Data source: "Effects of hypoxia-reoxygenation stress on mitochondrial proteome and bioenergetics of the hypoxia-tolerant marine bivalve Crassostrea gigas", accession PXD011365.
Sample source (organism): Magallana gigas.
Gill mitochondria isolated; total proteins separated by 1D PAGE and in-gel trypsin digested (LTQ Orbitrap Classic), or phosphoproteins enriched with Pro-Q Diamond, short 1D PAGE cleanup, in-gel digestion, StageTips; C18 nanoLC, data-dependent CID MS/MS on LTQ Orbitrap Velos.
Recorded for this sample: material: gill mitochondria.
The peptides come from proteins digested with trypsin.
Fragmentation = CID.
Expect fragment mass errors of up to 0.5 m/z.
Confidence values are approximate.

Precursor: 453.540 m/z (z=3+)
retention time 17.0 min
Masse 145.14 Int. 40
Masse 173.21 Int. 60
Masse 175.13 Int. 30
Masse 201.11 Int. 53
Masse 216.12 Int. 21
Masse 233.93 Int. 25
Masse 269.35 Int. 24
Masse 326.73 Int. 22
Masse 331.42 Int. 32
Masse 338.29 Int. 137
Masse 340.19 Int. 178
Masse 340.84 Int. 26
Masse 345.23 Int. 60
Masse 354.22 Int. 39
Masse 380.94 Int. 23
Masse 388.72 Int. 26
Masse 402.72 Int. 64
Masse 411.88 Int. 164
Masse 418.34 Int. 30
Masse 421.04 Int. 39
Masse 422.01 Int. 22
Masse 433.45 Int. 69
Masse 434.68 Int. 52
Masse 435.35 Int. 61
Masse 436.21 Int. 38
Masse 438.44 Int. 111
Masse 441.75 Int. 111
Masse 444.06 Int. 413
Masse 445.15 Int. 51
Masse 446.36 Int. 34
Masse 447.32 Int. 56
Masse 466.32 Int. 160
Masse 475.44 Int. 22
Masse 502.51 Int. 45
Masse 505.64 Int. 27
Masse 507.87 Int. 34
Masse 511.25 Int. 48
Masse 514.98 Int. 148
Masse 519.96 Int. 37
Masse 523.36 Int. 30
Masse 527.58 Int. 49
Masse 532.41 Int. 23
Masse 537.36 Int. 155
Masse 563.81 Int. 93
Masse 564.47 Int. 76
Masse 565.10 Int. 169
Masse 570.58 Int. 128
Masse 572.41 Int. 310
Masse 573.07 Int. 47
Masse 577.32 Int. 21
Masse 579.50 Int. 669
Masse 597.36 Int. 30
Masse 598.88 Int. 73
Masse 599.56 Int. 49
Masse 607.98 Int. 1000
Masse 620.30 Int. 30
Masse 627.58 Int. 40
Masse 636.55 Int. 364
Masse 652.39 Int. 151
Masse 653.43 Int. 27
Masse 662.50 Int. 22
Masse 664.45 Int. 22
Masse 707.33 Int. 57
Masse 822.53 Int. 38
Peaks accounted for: 145.14 [b2] | 175.13 [y1] | 216.12 [b3] | 338.29 [y2] | 354.22 [b7++] | 411.88 [b8++] | 438.44 [b9-H2O++] | 466.32 [y3] | 511.25 [b10++] | 514.98 [y8++] | 537.36 [y4] | 572.41 [y9++] | 607.98 [y10++] | 636.55 [y11++] | 652.39 [y5] | 653.43 [y5 iso1] | 707.33 [b7] | 822.53 [b8]
Peptide: SGADRGYDAQYR, 99%
Modified residues: none
Formula: C56H83N19O21
Calculated mass: 1357.6011 Da
Share of listed intensity explained: 48%
Backbone bonds with an ion: 9 of 11
Neutral mass: 1357.598 Da